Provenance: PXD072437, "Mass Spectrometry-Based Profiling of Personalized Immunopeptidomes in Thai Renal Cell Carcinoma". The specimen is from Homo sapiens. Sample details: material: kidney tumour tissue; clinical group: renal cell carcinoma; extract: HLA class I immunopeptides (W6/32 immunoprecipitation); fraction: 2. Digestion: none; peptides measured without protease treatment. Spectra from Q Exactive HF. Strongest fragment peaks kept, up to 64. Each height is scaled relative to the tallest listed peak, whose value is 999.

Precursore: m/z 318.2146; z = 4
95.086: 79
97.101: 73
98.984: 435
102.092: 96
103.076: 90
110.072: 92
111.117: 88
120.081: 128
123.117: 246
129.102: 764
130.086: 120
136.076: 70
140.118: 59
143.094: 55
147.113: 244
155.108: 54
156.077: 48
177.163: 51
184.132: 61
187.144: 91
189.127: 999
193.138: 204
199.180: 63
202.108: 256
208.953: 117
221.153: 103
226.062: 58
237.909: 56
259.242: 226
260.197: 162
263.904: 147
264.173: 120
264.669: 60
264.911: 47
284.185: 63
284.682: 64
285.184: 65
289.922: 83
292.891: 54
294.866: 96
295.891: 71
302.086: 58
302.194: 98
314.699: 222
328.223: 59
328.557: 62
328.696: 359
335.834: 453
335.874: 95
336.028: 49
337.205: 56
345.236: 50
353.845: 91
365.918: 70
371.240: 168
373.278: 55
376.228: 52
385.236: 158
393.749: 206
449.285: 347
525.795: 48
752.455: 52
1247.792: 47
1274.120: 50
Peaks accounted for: 147.113 y1 | 260.197 y2 | 373.278 y3 | 187.144 y3^2+ | 371.240 b3 | 264.173 b4^2+ | 328.696 b5^2+ | 385.236 b6^2+ | 449.285 b7^2+ | 129.102 y1-18 | 130.086 y1-17 | 376.228 b6-18^2+
Peptide call: RTLRELKILK
Posterior probability: 99%
Alternatives: none found
Precursor mass error: +0.0 ppm; Matched intensity: 29%; Backbone bonds with an ion: 7 of 9; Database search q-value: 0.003; Protein match: Mitogen-activated protein kinase 7 (MAPK7, Q13164); Protein positions: 98-107; Taxon: Homo sapiens; Precursor neutral mass: 1268.829 Da; Order not shown by the fragments: R1-L3